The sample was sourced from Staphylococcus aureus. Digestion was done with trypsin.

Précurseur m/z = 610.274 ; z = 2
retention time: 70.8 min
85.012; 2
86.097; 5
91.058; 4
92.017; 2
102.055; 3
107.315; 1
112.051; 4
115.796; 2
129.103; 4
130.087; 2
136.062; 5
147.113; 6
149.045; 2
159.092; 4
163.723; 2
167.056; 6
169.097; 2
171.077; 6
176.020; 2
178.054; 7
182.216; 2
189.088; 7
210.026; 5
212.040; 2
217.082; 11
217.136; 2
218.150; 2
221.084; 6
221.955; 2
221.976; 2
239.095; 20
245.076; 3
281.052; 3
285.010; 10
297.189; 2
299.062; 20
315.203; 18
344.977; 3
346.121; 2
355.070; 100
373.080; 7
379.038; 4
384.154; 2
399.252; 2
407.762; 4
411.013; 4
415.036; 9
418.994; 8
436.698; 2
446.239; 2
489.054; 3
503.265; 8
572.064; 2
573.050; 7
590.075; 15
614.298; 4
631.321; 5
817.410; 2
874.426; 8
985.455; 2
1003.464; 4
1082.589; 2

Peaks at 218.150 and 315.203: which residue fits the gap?
The residue mass of proline (P) is 97.053, which matches the gap of 97.053.

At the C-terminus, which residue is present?
That is lysine (K).

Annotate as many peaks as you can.
147.113 -> y1 +K | 218.150 -> y2 +A | 315.203 -> y3 +P | 446.239 -> y4 +M | 503.265 -> y5 +G | 631.321 -> y6 +Q | 817.410 -> y7 +W | 874.426 -> y8 +G | 1003.464 -> y9 +E | 217.082 -> b2 +TD | 346.121 -> b3 +E | 129.103 -> y1-H2O | 130.087 -> y1-NH3 | 297.189 -> y3-H2O | 614.298 -> y6-NH3 | 985.455 -> y9-H2O | 189.088 -> a2 | 102.055 -> immonium E | 159.092 -> immonium W

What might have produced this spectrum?
TDEGWQGMPAK
Conf.: 99%

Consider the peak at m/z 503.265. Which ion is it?
m/z 503.265 represents y5, namely the last 5 residues (GMPAK), charge 1+.

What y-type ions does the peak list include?
y1, y2, y3, y4, y5, y6, y7, y8 and y9.